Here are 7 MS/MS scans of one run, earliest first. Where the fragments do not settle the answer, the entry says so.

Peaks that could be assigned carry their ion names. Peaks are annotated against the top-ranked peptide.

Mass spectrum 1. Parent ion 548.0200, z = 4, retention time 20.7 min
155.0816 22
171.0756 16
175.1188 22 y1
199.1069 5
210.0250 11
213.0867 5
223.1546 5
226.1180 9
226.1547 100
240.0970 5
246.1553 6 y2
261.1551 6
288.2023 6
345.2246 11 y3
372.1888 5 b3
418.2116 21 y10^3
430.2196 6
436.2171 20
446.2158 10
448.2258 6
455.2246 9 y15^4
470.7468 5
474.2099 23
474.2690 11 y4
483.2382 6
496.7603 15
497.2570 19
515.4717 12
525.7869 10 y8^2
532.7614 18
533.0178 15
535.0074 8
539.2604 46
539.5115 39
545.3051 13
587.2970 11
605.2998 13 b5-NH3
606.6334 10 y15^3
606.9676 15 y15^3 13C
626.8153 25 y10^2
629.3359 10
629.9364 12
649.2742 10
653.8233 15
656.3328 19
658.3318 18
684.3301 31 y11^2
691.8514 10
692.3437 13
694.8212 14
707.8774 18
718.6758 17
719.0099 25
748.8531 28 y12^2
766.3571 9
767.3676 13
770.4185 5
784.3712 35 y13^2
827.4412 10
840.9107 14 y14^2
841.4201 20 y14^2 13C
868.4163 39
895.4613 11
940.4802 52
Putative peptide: [+43.0058]-EAKHIAEDSDRKYEEVAR
Assignment confidence: secure
Mods: carbamylation on the N-terminus; Matched intensity: 27%; Bonds covered: 11 of 17

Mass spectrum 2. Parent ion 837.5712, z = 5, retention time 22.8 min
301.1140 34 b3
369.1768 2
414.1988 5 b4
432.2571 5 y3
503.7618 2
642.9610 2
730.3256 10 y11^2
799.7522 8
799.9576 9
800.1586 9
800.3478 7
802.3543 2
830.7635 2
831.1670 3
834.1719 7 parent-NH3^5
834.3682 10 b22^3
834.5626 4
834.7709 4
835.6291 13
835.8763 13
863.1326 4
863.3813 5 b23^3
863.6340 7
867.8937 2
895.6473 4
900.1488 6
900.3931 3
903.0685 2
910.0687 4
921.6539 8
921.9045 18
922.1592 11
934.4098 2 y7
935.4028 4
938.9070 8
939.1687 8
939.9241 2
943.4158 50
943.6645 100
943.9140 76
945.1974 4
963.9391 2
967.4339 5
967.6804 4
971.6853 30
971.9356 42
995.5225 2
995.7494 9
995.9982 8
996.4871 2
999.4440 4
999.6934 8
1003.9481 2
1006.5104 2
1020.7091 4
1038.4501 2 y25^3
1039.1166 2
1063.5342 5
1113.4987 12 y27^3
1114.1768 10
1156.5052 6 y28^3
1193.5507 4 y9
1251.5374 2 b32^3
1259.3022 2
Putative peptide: N[+0.9840]GQISSEEPKQEEEREQGSDEISHHEKMEEEDKER
Assignment confidence: favoured
Also possible: NGQ[+0.9840]ISSEEPKQEEEREQGSDEISHHEKMEEEDKER [outside chance]
The site of the modification is ambiguous.

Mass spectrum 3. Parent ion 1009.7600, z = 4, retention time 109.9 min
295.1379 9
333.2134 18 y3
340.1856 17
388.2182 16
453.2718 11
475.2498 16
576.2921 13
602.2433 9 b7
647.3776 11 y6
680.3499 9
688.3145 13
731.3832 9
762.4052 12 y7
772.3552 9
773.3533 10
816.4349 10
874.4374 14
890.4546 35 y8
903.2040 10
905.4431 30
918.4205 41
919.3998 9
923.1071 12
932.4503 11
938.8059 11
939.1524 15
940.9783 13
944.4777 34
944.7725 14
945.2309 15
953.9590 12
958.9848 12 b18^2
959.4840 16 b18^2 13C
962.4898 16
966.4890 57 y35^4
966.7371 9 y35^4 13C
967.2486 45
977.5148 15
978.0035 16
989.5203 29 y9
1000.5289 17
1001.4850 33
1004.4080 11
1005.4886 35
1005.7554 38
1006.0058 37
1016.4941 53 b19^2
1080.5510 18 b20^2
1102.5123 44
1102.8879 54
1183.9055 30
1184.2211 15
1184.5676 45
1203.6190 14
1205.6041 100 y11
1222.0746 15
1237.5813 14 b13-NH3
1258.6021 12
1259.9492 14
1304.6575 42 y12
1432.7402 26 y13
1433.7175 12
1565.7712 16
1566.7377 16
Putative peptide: GDSPASSKPISINYRTEIDKPSQMQVTDVQDNSISVK selected as M+1
Assignment confidence: probable
Mods: none; Matched intensity: 33%; Bonds covered: 13 of 36

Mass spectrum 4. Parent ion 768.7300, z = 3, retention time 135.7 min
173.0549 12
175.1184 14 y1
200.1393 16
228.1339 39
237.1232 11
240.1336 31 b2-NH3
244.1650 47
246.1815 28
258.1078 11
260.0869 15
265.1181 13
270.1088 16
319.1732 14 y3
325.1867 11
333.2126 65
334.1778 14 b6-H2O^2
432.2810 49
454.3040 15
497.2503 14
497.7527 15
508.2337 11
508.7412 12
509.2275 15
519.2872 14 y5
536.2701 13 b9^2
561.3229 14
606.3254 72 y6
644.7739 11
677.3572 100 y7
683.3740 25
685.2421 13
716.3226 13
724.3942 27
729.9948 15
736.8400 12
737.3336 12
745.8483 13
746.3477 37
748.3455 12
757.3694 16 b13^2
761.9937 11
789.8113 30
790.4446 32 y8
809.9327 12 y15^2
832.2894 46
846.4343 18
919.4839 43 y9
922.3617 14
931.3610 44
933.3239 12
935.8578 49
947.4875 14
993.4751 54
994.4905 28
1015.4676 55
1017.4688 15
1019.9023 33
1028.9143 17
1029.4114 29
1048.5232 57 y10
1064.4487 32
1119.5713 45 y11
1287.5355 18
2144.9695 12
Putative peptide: KQADLEKEELAEELASSLSGR selected as M+1
Assignment confidence: probable
Mods: none; Matched intensity: 29%; Bonds covered: 11 of 20

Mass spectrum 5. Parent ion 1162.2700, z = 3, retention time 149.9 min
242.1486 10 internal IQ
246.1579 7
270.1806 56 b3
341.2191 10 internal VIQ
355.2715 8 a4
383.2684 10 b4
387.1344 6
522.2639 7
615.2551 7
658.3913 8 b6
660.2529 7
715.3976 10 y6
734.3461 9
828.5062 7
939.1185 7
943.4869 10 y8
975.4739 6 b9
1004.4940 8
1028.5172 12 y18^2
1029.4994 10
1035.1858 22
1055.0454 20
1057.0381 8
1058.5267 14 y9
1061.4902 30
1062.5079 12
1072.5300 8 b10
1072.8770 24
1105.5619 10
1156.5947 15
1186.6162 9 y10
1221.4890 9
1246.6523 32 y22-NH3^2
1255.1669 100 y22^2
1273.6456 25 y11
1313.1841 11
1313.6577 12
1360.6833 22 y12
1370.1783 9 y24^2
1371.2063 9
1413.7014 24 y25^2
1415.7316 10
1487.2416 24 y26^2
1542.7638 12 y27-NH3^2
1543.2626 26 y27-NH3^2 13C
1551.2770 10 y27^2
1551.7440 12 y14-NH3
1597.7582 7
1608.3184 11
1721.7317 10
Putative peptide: VAVIQFSDDPKVEFLLNAHSSKDEVQNAVQR selected as M+1
Assignment confidence: probable
Mods: none; Matched intensity: 61%; Bonds covered: 14 of 30

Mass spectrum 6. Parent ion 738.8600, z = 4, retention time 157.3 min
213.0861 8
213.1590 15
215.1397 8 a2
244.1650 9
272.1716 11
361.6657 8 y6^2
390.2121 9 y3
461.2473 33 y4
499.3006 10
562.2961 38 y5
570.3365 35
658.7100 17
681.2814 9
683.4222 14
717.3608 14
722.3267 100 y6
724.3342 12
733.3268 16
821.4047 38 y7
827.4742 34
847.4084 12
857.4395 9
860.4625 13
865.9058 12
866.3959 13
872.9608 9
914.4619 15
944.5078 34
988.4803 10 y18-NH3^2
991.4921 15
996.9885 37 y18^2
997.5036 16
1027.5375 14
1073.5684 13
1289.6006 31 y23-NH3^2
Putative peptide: LENNMLMLPSVRPQDAGTYVC[+57.0215]TATNR selected as M+1
Assignment confidence: uncertain

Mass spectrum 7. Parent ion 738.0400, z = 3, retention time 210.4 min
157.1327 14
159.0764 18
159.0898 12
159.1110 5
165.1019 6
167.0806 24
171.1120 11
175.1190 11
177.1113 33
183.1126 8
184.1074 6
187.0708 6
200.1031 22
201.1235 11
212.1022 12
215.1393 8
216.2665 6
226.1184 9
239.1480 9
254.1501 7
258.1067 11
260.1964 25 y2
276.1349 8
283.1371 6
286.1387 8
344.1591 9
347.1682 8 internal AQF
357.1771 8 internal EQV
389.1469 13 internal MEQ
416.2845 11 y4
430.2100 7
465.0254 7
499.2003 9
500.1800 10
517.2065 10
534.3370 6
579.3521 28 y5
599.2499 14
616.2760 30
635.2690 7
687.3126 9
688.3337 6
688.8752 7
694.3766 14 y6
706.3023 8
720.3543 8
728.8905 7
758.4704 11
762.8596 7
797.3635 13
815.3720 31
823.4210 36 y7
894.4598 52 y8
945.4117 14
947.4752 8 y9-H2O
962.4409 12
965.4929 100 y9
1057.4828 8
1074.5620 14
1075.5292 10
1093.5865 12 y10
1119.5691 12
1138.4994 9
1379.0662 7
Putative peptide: [+43.0058]-QMEQVAQFLKAAEDYGVIK selected as M+1
Assignment confidence: uncertain
Also possible: Q[+0.9840]MEQVAQFLK[+43.0058]AAEDYGVIK [outside chance]; [+43.0058]-Q[+0.9840]MEQVAQFLKAAEDYGVIK [outside chance]; [+43.0058]-QMEQVAQ[+0.9840]FLKAAEDYGVIK [outside chance]

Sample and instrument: Source species: Homo sapiens. Sequential extraction of vein tissue: 0.5 M NaCl, 0.08% SDS, 4 M guanidine hydrochloride; in-solution tryptic digest; nanoLC-MS/MS on Q Exactive Plus, data-dependent acquisition. Sample conditions: material: saphenous vein tissue; clinical group: varicose vein; extract: 4 M guanidine hydrochloride extract. The proteins underwent trypsin digestion. Method used for fragmentation: HCD.